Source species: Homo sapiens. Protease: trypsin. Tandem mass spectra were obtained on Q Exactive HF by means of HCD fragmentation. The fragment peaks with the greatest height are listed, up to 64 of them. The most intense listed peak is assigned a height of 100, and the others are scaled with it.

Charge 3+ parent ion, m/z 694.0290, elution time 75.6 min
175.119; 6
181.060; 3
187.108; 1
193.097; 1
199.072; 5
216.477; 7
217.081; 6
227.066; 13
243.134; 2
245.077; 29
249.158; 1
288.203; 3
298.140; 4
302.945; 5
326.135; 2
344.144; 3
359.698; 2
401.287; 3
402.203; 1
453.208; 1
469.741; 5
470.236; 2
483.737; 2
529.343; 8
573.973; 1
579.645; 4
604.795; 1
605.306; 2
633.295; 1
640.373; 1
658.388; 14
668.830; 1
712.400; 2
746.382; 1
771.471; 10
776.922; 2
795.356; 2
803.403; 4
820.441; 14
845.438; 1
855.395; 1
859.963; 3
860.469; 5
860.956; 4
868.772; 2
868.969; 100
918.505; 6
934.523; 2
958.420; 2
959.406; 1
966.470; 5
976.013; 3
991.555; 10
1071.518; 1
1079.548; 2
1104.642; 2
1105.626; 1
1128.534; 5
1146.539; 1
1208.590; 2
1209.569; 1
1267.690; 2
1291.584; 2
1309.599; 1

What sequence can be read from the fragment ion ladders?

Precursor: m/z 694.0290; charge: 3+; neutral mass: 2079.065 Da.

Take water plus a proton (19.018) as the start and read the y series from the C-terminus:
y1 175.119: +156.101 = R
y2 288.203: +113.084 = L/I
y3 401.287: +113.084 = L/I
y4 529.343: +128.056 = Q
y5 658.388: +129.045 = E
y6 771.471: +113.083 = L/I
y7 934.523: +163.052 = Y
y8 991.555: +57.032 = G
y9 1104.642: +113.087 = L/I
y10 1267.690: +163.048 = Y
Taking the last y ion from MH+ leaves 812.38 = a gap, left open

The b series goes from the N-terminus, and its starting value is a proton (1.007):
b2 245.077: +244.070 = a gap that could be D + E, or M(+15.99) + P
b3 344.144: +99.067 = V
b(n) 1146.539: +802.395 = a gap, left open
b(n) 1309.599: +163.060 = Y

Joining the ladders at b 344.144 and y 1267.690: 469.25 = a gap, left open

Result: {244.070}V{469.25}YLGYLEQLLR, incomplete where a mass is shown. Leu and Ile weigh the same, so both are written L.

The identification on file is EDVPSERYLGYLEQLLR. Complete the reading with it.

244.070: ED, 244.070 by calculation
469.25: PSER, 469.228 by calculation
Total: 2079.064 Da calculated, 2079.065 Da from the precursor.

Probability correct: 0.99
Peak labels:
175.119,y1
288.203,y2
401.287,y3
529.343,y4
658.388,y5
771.471,y6
934.523,y7
991.555,y8
1104.642,y9
1267.690,y10
712.400,y11++
776.922,y12++
820.441,y13++
868.969,y14++
579.645,y14+++
918.505,y15++
976.013,y16++
245.077,b2
344.144,b3
1146.539,b10
1309.599,b11
640.373,y5-H2O
859.963,y14-H2O++
227.066,b2-H2O
326.135,b3-H2O
795.356,b7-H2O
958.420,b8-H2O
959.406,b8-NH3
1071.518,b9-H2O
1128.534,b10-H2O
1291.584,b11-H2O
217.081,a2
243.134,internal-LE
470.236,internal-PSER
633.295,internal-PSERY
746.382,internal-PSERYL
860.469,y14-H2O++ 13C